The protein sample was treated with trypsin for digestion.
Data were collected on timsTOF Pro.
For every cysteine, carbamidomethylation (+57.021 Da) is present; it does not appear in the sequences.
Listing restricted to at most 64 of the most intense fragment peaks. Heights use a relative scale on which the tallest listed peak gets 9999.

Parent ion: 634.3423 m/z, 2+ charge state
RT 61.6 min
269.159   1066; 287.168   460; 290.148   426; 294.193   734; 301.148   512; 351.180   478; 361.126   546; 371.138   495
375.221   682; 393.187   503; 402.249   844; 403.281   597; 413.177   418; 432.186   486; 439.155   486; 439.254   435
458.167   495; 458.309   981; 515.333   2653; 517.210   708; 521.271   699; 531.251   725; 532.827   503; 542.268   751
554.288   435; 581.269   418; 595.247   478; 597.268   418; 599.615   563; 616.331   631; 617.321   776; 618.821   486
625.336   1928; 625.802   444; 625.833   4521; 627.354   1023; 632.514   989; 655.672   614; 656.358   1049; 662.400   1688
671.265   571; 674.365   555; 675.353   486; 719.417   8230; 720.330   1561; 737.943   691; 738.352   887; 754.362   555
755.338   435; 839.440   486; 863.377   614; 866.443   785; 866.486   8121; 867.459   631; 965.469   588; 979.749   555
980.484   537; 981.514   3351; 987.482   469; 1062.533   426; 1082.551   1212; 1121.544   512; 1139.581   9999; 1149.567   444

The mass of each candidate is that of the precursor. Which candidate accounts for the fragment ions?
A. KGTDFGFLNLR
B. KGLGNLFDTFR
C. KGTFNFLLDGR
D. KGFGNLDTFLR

A = KGTDFGFLNLR.

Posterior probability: 0.99
Annotated peaks: 1139.58 (y10), 719.42 (y6), 866.49 (y7), 625.83 (p-NH3++), 981.51 (y8), 515.33 (y4), 625.34 (p-H2O++), 662.40 (y5), 1082.55 (y9), 269.16 (b3-H2O), 402.25 (y3), 866.44 (b8), 531.25 (b5-H2O), 980.48 (b9), 287.17 (b3)